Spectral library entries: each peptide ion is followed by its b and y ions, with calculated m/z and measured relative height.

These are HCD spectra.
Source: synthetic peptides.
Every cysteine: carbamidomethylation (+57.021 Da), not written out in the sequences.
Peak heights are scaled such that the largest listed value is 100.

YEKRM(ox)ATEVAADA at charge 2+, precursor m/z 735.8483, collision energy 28
205.08 15 y2
276.12 6 y3
293.11 5 b2
347.16 9 y4
446.22 4 y5
513.24 13 b8++
562.77 33 b9++
575.27 4 y6
577.31 2 b4
589.80 14 y11++
598.29 66 b10++
633.81 64 b11++
654.32 1 y12++
691.32 100 b12++
724.34 1 b5
795.38 3 b6
896.43 3 b7
1025.47 11 b8
1050.49 1 y10
1124.54 12 b9
1195.58 7 b10
1266.61 4 b11

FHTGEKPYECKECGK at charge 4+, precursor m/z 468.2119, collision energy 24
285.13 50 b2
390.84 33 y9+++
391.17 42 y6++
493.21 8 y4
495.56 8 y12+++
529.24 100 y13+++
537.22 8 y8++
545.25 8 b9++
572.25 17 b5
574.92 33 y14+++
575.24 33 b14+++
585.75 67 y9++

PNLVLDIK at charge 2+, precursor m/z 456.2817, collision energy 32
147.11 48 y1
212.10 76 b2
260.20 100 y2
325.19 50 b3
375.22 18 y3
424.26 16 b4
488.31 37 y4
537.34 3 b5
587.38 29 y5
652.37 19 b6
700.46 37 y6
814.50 50 y7

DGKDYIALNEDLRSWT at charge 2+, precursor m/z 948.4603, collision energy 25
416.18 43 b4
549.28 14 y4
579.24 43 b5
662.36 57 y5
692.33 57 b6
752.38 29 b13++
763.36 29 b7
777.39 14 y6
795.89 14 b14++
876.45 29 b8
888.93 57 b15++
890.95 57 y15++
906.43 14 y7
1020.47 57 y8
1133.56 43 y9
1204.60 100 y10
1234.56 14 b11
1317.68 29 y11
1480.74 14 y12
1595.77 14 y13

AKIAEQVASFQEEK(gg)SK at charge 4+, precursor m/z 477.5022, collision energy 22
147.11 4 y1
200.14 7 b2
234.14 7 y2
257.16 4 b5++
313.22 2 b3
321.18 27 b6++
366.18 2 y8+++
367.69 2 y5++
370.72 9 b7++
384.26 4 b4
389.86 6 y9+++
406.24 4 b8++
422.88 3 y10+++
431.72 8 y6++
449.75 3 b9++
465.57 2 y11+++
476.28 12 y3
505.25 22 y7++
513.30 14 b5
523.29 2 b10++
548.77 45 y8++
569.96 3 y14+++
584.29 100 y9++
587.32 3 b11++
605.33 17 y4
612.65 1 y15+++
633.82 35 y10++
641.36 53 b6
651.84 1 b12++
697.85 4 y11++
716.36 2 b13++
734.37 26 y5
740.43 14 b7
762.37 1 y12++
811.47 2 b8
862.43 13 y6
898.50 2 b9
1009.49 2 y7
1096.53 2 y8

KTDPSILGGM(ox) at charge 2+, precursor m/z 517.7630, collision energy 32
166.05 100 y1
223.07 59 y2
230.15 3 b2
280.10 65 y3
345.18 23 b3
393.18 42 y4
406.73 1 b8++
506.26 4 y5
529.26 7 b5
642.35 38 b6
690.35 9 y7
755.43 30 b7
812.45 10 b8
869.47 16 b9